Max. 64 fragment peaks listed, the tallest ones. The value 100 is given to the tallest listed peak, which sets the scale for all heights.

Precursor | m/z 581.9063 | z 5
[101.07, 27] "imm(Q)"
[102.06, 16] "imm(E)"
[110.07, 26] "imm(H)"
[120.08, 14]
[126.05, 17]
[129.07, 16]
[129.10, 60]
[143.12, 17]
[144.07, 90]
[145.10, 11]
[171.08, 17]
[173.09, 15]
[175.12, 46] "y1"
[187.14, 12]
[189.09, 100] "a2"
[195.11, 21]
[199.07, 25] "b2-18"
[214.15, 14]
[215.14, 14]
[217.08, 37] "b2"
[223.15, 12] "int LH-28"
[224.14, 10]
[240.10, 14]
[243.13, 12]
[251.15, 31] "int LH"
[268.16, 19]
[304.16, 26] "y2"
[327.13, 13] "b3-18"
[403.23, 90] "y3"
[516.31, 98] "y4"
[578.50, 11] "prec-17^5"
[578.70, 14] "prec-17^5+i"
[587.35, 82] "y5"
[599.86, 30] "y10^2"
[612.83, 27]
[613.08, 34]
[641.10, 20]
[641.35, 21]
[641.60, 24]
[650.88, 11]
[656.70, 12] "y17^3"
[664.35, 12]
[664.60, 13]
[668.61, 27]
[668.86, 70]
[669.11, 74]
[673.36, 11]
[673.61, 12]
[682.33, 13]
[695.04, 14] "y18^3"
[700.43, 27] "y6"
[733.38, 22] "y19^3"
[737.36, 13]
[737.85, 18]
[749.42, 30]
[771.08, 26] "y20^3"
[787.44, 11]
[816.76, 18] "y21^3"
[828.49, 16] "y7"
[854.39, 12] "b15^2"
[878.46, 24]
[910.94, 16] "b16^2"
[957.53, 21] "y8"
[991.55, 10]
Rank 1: DTQLHLDDALRGQEDLKEQLAIVER
Est. probability: 0.99
Other candidates: nothing close
Modifications: none
Precursor mass error: +0.3 ppm
Matched intensity: 51%
From protein: Myosin-3 (MYH3, P11055)
Neutral mass: 2904.495 Da
Residues the ladder does not order: D1-T2, Q3-L4, A9-D15

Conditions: Sample source (organism): Homo sapiens. The peptides result from digestion with trypsin. Fragmentation was carried out by HCD.